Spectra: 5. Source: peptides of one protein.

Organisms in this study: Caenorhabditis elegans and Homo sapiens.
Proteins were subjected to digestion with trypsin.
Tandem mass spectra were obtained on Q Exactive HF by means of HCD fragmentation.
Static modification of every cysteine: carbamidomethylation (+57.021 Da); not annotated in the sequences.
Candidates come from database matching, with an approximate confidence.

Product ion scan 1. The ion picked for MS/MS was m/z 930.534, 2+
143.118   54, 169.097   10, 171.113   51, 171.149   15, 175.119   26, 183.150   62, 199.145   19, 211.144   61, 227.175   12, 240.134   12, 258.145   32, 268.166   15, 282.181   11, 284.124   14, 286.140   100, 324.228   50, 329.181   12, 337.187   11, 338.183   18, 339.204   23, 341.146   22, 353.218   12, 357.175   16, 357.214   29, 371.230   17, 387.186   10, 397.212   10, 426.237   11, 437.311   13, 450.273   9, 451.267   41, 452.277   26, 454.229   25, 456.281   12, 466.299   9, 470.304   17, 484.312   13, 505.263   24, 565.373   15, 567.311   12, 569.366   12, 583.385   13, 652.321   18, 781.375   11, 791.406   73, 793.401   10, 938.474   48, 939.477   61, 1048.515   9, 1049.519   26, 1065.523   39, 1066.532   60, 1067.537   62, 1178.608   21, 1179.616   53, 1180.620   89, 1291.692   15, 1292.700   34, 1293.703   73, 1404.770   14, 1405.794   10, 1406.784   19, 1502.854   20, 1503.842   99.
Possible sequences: {"VVSAVLLLGNLEFTQEK": "near certain"}
Assigned peaks: {"a2": 171.149, "b2": 199.145, "y2-18": 258.145, "b3-18": 268.166, "b4-18": 339.204, "int NLE": 357.175, "b4": 357.214, "int SAVL": 371.230, "y3-17": 387.186, "b5": 456.281, "y4": 505.263, "b6": 569.366, "y6": 781.375, "y9": 1065.523, "y10": 1178.608, "y11": 1291.692, "y12": 1404.770, "y13": 1503.842}

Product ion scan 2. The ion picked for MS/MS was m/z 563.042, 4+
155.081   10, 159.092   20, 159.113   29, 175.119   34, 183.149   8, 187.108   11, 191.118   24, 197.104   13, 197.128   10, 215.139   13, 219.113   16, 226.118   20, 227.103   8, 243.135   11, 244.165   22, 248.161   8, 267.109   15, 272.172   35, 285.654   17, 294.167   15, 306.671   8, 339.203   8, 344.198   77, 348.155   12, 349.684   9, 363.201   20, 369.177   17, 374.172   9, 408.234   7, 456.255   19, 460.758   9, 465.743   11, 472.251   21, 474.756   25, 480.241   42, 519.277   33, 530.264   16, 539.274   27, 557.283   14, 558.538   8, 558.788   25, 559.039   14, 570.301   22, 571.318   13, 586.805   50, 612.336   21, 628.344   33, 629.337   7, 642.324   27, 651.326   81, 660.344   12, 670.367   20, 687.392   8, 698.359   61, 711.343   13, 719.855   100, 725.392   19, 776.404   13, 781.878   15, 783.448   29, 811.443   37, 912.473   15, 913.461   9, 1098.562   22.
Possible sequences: {"GRLENQLHELEQDLNRER": "near certain"}
Assigned peaks: {"y1": 175.119, "b2-17": 197.104, "int LE-28": 215.139, "int LE": 243.135, "int HE": 267.109, "b5^2": 285.654, "y5^2": 344.198, "b6^2": 349.684, "b4": 456.255, "y7^2": 465.743, "b8^2": 474.756, "y11^3": 480.241, "y8^2": 530.264, "b9^2": 539.274, "y4-17": 557.283, "prec-18^4": 558.538, "prec-17^4": 558.788, "prec-17^4+i": 559.039, "b5": 570.301, "y9^2": 586.805, "y10-18^2": 642.324, "y10^2": 651.326, "b11^2": 660.344, "y5-17": 670.367, "y5": 687.392, "b6": 698.359, "y11-17^2": 711.343, "y11^2": 719.855, "y12^2": 776.404, "b13^2": 781.878, "a7": 783.448, "b7": 811.443, "y7-18": 912.473, "y7-17": 913.461}

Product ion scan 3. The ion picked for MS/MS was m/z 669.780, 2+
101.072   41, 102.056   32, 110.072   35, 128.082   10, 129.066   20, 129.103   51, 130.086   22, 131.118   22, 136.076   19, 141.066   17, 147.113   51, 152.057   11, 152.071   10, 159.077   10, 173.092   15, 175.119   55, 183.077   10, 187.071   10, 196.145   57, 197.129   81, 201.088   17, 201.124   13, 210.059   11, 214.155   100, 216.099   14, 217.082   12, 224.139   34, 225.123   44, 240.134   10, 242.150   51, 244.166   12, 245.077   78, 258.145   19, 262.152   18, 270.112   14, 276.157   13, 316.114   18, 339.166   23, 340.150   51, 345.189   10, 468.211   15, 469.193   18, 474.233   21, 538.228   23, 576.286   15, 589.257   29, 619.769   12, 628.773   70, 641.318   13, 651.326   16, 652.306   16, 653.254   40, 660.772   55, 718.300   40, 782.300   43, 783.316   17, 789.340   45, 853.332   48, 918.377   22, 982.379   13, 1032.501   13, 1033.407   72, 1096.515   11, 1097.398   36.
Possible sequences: {"QLDEAEDEM[Oxidation]SR": "near certain"}
Assigned peaks: {"a1": 101.072, "imm E": 102.056, "y1": 175.119, "a2": 214.155, "b2-18": 224.139, "b2-17": 225.123, "b2": 242.150, "y2": 262.152, "int DEA": 316.114, "b3-18": 339.166, "b3-17": 340.150, "y3-64": 345.189, "b4-18": 468.211, "b4-17": 469.193, "y4-64": 474.233, "y4": 538.228, "y5-64": 589.257, "y5": 653.254, "prec-18^2": 660.772, "y6-64": 718.300, "y6": 782.300, "b7-18": 783.316, "y7-64": 789.340, "y7": 853.332, "y8-64": 918.377, "y8": 982.379, "y9-64": 1033.407, "y9": 1097.398}

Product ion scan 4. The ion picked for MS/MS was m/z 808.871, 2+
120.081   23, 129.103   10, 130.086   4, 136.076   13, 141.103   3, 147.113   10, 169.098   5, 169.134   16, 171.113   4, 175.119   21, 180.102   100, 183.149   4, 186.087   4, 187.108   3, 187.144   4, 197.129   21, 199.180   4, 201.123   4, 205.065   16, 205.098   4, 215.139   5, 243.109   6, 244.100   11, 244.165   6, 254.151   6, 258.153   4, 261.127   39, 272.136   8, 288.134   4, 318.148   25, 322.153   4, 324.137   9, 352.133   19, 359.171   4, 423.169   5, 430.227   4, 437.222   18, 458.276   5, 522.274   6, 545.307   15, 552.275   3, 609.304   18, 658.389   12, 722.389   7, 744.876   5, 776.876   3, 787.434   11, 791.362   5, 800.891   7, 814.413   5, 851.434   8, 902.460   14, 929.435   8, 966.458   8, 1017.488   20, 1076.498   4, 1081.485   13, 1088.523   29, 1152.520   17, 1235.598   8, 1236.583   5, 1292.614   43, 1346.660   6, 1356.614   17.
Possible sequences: {"IM[Oxidation]GFADDEISSIM[Oxidation]R": "near certain"}
Assigned peaks: {"imm F": 120.081, "y1": 175.119, "b2-64": 197.129, "b3-64": 254.151, "b2": 261.127, "b3": 318.148, "y2": 322.153, "int M[Oxidation]GF": 352.133, "int M[Oxidation]GFA": 423.169, "y4-64": 458.276, "y4": 522.274, "y5-64": 545.307, "y5": 609.304, "y6-64": 658.389, "y6": 722.389, "prec-64^2": 776.876, "y7-64": 787.434, "y7": 851.434, "y8-64": 902.460, "y8": 966.458, "y9-64": 1017.488, "y9": 1081.485, "y10-64": 1088.523, "y10": 1152.520, "y11-64": 1235.598, "y12-64": 1292.614, "y12": 1356.614}

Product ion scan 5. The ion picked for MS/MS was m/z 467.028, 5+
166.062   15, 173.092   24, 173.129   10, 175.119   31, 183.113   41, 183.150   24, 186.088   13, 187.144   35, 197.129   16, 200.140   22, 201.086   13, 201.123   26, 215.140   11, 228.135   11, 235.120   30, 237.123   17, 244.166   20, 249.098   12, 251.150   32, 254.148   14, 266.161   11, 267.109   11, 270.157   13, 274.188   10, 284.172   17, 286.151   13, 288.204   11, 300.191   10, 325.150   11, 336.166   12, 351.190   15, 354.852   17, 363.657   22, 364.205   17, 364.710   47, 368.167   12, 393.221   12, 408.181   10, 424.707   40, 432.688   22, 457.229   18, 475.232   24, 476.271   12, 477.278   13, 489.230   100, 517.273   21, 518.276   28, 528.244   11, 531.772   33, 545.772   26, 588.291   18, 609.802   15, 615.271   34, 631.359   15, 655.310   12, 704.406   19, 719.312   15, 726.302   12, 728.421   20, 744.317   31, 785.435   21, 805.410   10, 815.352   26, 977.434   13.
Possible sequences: {"IHEAHLM[Oxidation]EIQANLAESDEHK": "near certain"}
Assigned peaks: {"b2": 251.150, "y2-18": 266.161, "y2": 284.172, "b6^2": 351.190, "y6-18^2": 363.657, "y7^2": 408.181, "b7^2": 424.707, "b8^2": 489.230, "y4": 528.244, "b9^2": 545.772, "b5": 588.291, "b10^2": 609.802, "y5": 615.271, "y6-18": 726.302, "y6": 744.317, "y7": 815.352}

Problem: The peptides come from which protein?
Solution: Myosin-11 (nmy-1, Q20641, Caenorhabditis elegans).